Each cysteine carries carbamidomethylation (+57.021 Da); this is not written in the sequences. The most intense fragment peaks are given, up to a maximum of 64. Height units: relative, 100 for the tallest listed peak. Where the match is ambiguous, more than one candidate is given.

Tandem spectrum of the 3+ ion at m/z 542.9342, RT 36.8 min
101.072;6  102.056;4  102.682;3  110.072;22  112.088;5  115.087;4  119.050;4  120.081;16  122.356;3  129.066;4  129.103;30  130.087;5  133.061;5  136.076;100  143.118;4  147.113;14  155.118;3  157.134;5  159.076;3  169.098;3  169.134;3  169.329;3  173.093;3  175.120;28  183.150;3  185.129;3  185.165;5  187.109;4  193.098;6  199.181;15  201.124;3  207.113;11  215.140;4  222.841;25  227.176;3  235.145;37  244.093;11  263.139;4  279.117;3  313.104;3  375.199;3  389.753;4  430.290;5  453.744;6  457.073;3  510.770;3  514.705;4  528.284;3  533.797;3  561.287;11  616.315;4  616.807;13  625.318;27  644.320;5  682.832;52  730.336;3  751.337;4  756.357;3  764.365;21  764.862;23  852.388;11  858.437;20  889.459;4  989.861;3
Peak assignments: y(1) = 175.120 | y(3) = 430.290 | y(7)++ = 453.744 | y(8)++ = 510.770 | y(9)++ = 561.287 | y(10)++ = 625.318 | y(11)++ = 682.832 | y(12)++ = 764.365 | b(2) = 263.139 | y(4)-NH3 = 528.284 | y(7)-NH3 = 889.459 | y(10)-H2O++ = 616.315 | y(10)-NH3++ = 616.807 | a(2) = 235.145 | internal-DQ = 244.093 | imm(Q) = 101.072 | imm(R-NH3) = 112.088 | imm(Y) = 136.076 | y(12)++ M+1 = 764.862
Putative peptide: VYDQTNPYTDVRR [near certain]
Precursor error: +0.6 ppm | Explained intensity: 55% | Cleavages seen: 8 of 12 | Observed mass: 1625.781 Da

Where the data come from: Material from Homo sapiens was analysed. Digestion: trypsin. These are HCD spectra.